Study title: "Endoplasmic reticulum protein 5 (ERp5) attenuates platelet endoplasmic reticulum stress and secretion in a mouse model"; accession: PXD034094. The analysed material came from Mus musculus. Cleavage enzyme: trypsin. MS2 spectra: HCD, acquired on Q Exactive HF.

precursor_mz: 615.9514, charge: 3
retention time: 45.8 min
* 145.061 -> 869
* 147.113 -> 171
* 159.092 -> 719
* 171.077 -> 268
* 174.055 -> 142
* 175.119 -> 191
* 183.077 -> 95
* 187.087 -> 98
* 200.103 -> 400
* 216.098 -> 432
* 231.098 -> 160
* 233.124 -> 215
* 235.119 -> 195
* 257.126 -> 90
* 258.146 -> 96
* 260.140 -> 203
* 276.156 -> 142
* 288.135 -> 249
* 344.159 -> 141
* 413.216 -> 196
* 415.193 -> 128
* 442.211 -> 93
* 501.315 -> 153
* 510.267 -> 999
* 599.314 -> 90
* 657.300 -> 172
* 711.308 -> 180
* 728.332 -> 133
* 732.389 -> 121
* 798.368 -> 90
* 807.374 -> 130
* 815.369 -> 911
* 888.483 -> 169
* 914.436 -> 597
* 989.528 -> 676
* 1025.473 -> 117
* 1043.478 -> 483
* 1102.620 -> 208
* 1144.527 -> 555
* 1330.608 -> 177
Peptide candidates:
1. SGAQATWTEVSW(+31.99)PHEK, probability 0.90
PTMs: dioxidation on W12
Theoretical neutral mass: 1844.8329 Da
Explained intensity: 76%
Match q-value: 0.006
Source protein: Hemopexin (Hpx, Q91X72)
Residues: 385-400
Taxon: Mus musculus
Assignments: b2 at 145.061; y1 at 147.113; imm(W) at 159.092; int AQ at 200.103; b3 at 216.098; int TE at 231.098; int PH at 235.119; int GAQ at 257.126; y2-H2O at 258.146; int TW-CO at 260.140; y2 at 276.156; int TW at 288.135; b4 at 344.159; y3 at 413.216; b5 at 415.193; y4 at 510.267; y10-NH3++ at 657.300; y5-NH3 at 711.308; y5 at 728.332; y6 at 815.369; y7 at 914.436; y8-H2O at 1025.473; y8 at 1043.478; y9 at 1144.527; y10 at 1330.608